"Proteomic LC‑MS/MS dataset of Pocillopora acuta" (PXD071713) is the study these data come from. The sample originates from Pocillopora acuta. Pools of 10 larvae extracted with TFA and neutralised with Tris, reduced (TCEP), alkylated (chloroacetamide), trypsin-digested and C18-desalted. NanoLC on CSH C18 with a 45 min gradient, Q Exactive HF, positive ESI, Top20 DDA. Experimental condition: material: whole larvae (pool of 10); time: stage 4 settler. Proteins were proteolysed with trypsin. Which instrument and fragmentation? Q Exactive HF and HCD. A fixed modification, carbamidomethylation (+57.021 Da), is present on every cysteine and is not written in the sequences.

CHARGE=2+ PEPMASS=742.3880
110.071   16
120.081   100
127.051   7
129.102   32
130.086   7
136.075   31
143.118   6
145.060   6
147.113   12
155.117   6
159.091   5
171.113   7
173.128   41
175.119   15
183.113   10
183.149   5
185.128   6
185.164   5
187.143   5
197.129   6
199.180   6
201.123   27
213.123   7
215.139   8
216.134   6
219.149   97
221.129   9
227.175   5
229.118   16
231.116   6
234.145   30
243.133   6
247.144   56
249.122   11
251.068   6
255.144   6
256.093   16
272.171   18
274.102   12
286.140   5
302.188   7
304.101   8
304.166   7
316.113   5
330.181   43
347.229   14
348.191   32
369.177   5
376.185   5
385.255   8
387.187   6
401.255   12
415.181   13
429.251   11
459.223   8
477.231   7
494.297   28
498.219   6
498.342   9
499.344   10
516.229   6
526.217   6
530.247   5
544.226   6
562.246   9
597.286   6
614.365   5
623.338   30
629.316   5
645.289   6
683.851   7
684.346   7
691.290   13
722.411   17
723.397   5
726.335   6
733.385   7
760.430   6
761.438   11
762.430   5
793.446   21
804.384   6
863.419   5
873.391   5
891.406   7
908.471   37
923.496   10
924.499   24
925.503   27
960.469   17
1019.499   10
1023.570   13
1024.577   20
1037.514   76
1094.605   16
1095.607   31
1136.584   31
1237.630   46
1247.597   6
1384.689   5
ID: VFTVEDAVEFISK (almost certain)
Chemical formula: C69H106N14O22; Theoretical neutral mass: 1482.7606 Da; Stretches of unproven order: none
Peak identities: y1 (147.113), y2 (234.145), y3 (347.229), y4 (494.297), y5 (623.338), y6 (722.411), y7 (793.446), y8 (908.471), y9 (1037.514), y10 (1136.584), y11 (1237.630), y12 (1384.689), b2 (247.144), b3 (348.191), y1-H2O (129.102), y1-NH3 (130.086), y2-H2O (216.134), y9-H2O (1019.499), y12-H2O^2 (683.851), b3-H2O (330.181), b4-H2O (429.251), a2 (219.149), parent-H2O^2 (733.385), int(AV-CO) (143.118), int(AV) (171.113), int(TV-CO) (173.128), int(TV-H2O) (183.113), int(TV) (201.123), int(FT-CO) (221.129), int(VE) (229.118), int(FT) (249.122), int(DAV) (286.140), int(EDA) (316.113), int(VEF) (376.185), int(VEDA) (415.181), int(FTVE) (477.231), Imm-F (120.081)